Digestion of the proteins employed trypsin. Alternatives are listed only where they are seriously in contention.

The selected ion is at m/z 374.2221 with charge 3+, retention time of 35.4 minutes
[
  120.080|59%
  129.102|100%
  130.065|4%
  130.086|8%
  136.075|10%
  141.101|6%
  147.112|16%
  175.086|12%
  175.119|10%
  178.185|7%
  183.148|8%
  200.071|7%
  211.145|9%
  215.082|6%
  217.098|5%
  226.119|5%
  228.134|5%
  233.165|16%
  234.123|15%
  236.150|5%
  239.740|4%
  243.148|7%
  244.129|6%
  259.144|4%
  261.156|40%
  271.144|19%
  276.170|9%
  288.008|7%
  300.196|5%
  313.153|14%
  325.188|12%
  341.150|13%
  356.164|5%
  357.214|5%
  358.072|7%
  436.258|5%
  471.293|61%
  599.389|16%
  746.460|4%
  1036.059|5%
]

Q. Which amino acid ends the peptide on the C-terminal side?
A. K (lysine).

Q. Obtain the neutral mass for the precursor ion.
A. The expression (m/z − 1.00728) × 3 evaluates to 1119.644 Da.

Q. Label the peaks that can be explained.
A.
147.11	y1
261.16	y2
471.29	y4
236.15	y4^2
599.39	y5
300.20	y5^2
746.46	y6
129.10	y1-18
130.09	y1-17
244.13	y2-17
357.21	y3-17
234.12	a2
183.15	internal-PL-28
211.15	internal-PL
228.13	internal-LN
276.17	internal-FK
325.19	internal-PLN
120.08	Imm-F

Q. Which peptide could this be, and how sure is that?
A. NFLFKPLNK (98%)

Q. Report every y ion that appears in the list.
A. y1, y2, y4, y5 and y6.

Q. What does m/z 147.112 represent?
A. m/z 147.112 is y1: the last residue (K), charge 1+.

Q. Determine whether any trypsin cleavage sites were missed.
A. None present.